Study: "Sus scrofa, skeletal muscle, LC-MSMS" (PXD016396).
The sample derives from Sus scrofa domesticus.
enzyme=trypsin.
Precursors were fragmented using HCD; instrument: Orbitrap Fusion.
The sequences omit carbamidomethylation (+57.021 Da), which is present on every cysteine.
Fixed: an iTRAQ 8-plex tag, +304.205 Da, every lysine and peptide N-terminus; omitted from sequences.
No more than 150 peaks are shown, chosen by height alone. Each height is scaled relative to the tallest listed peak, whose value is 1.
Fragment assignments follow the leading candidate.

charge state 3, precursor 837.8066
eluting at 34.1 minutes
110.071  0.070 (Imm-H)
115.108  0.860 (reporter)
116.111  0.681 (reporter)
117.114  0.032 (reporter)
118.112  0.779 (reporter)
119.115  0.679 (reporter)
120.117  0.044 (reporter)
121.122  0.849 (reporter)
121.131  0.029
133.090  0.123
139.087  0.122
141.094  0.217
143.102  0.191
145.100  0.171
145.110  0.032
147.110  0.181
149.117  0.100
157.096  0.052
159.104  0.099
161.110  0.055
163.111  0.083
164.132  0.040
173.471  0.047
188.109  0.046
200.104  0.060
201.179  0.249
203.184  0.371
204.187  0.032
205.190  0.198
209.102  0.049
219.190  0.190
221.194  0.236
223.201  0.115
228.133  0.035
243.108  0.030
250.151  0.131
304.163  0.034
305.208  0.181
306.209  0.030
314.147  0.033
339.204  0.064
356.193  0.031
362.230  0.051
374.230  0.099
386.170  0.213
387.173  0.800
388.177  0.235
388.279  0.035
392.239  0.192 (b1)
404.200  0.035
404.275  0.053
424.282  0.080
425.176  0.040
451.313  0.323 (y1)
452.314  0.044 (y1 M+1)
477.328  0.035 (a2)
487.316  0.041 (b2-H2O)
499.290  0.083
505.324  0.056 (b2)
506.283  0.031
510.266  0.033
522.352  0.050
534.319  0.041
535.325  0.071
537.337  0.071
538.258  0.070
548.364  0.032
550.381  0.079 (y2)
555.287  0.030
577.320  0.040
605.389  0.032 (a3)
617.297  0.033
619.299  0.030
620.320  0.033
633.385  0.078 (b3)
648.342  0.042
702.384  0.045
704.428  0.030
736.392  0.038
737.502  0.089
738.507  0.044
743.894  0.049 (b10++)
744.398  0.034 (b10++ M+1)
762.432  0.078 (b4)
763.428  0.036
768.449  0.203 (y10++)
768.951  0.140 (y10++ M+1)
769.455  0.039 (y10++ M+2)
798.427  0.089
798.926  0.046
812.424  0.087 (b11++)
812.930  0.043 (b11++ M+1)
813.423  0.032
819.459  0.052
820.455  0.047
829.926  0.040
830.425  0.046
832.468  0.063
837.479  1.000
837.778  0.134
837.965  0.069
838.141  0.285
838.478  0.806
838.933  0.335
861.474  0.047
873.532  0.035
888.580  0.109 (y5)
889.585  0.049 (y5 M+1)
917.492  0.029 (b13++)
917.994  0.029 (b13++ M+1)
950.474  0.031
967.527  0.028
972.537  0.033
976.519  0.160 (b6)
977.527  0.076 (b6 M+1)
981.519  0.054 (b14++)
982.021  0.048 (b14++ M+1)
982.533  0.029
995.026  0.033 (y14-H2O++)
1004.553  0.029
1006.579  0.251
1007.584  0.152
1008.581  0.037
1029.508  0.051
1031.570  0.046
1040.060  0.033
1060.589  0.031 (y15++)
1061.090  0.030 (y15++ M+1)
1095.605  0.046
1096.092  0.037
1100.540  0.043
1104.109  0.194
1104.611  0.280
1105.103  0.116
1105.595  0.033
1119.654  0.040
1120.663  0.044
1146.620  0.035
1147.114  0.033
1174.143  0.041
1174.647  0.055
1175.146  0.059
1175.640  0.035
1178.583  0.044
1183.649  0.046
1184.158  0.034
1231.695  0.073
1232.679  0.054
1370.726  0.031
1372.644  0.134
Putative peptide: SLQEVDERPQHPLQVK (99%)
Error: -3.5 ppm
Bonds covered: 10 of 15
Source protein: Phosphatidylethanolamine-binding protein 1 (PEBP1, A0A8D1IYQ4)
Taxon: Sus scrofa
Measured neutral mass: 2510.398 Da